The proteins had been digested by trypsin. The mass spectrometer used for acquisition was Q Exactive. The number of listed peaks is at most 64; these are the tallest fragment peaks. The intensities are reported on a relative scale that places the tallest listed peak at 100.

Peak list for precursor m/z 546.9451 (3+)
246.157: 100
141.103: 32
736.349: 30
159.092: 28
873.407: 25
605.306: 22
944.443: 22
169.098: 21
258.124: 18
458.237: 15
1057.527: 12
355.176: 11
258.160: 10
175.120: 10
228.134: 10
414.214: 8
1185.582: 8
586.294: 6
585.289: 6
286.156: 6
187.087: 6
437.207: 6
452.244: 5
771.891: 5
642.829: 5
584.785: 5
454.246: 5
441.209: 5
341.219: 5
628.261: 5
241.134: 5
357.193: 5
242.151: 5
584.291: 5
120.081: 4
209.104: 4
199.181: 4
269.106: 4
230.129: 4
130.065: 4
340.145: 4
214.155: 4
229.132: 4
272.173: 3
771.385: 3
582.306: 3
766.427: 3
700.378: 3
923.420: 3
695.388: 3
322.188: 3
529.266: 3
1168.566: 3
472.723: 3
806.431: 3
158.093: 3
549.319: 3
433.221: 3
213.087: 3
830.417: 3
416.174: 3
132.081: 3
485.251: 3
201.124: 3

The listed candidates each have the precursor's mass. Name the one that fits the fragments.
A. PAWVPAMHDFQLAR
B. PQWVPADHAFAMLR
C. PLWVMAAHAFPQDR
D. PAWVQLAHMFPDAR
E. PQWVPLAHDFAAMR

D
Matched fragment ions of the b and y series: 8 for A, 2 for B, 2 for C, 21 for D and 2 for E.

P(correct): 99%
Peak identities: imm. F 120.081, a2+ 141.103, y1-NH3+ 158.093, imm. W 159.092, b2+ 169.098, y1+ 175.120, internal AH 209.104, internal PD 213.087, internal QL-CO 214.155, internal VQ 228.134, y2-NH3+ 229.132, internal AW-CO 230.129, internal QL 242.151, y2+ 246.157, internal AW 258.124, internal WV-CO 258.160, internal HM 269.106, internal WV 286.156, internal LAH 322.188, internal AHM 340.145, internal VQL 341.219, b3+ 355.176, internal AWV 357.193, internal WVQ 414.214, internal HMF 416.174, y7++ 437.207, y4-NH3+ 441.209, b8++ 452.244, b4+ 454.246, y4+ 458.237, y8++ 472.723, internal AWVQ 485.251, y9++ 529.266, b5+ 582.306, y10-H2O++ 584.291, y10-NH3++ 584.785, y10-NH3++ 13C 585.289, y5+ 605.306, y11++ 642.829, b6+ 695.388, y6+ 736.349, b7+ 766.427, y13++ 771.385, y13++ 13C 771.891, y7+ 873.407, y8+ 944.443, y9+ 1057.527, y10-NH3+ 1168.566, y10+ 1185.582